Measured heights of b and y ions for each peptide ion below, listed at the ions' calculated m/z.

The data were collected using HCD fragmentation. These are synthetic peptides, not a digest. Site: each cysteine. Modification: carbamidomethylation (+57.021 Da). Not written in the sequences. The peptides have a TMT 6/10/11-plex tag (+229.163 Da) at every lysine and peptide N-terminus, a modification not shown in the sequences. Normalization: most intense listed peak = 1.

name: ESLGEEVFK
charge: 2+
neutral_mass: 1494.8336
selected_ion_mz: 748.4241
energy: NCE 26
ProductMz	Rel. Int.	annotation
359.213	1.00	b1
376.276	0.64	y1
446.245	0.27	b2
523.344	0.79	y2
559.329	0.70	b3
622.413	0.69	y3
745.393	0.55	b5
751.455	0.49	y4
874.436	0.65	b6
937.519	0.74	y6
973.504	0.57	b7
1050.603	0.19	y7
1120.572	0.40	b8
1137.635	0.78	y8

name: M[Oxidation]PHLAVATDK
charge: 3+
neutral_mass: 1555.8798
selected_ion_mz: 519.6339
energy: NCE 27
ProductMz	Rel. Int.	annotation
296.679	0.01	y3^2
306.162	0.31	b3^2
362.704	0.47	b4^2
376.276	0.16	y1
377.206	0.02	b1
381.732	0.01	y5^2
398.223	1.00	b5^2
447.757	0.61	b6^2
473.792	0.01	y7^2
483.276	0.33	b7^2
491.303	0.18	y2
533.799	0.04	b8^2
591.313	0.05	b9^2
592.350	0.42	y3
611.317	0.13	b3
663.387	0.50	y4
724.401	0.02	b4
762.456	0.26	y5
795.438	0.02	b5
833.493	0.17	y6
894.507	0.01	b6
946.577	0.02	y7

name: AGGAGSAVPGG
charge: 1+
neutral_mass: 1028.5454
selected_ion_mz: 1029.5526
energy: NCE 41
ProductMz	Rel. Int.	annotation
230.114	0.08	y3
301.207	0.16	b1
358.229	0.10	b2
415.250	0.17	b3
486.287	0.19	b4
543.309	0.32	b5
630.341	1.00	b6
701.378	0.41	b7
800.446	0.04	b8